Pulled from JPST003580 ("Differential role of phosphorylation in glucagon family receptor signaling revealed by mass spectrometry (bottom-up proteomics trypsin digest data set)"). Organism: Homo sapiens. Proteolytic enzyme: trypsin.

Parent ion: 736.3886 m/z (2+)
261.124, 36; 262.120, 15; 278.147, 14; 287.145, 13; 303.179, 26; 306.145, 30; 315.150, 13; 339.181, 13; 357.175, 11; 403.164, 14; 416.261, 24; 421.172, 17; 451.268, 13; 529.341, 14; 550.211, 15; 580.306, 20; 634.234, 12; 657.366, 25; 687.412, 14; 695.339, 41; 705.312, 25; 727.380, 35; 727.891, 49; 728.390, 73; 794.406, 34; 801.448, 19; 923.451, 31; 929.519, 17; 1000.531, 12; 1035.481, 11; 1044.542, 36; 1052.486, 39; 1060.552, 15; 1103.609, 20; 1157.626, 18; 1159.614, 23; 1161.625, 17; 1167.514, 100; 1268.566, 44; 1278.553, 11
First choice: QWIDQNSALLQR
How sure: 99%
Also possible: n/a
Theoretical neutral mass: 1470.7579 Da
Intensity explained: 24%
Backbone bonds with an ion: 8 of 11
Species: Homo sapiens
Measured neutral mass: 1470.763 Da
Order not fixed by the main ion series: Q1-W2, S7-A8, Q11-R12
Ions assigned:
y9	1044.54
precursor-H2O 2+	727.38
y2	303.18
y3	416.26
y7	801.45
y10	1157.63
y8	929.52
y4	529.34
y6	687.41
a2	287.15
b2	315.15
IDQ internal	357.18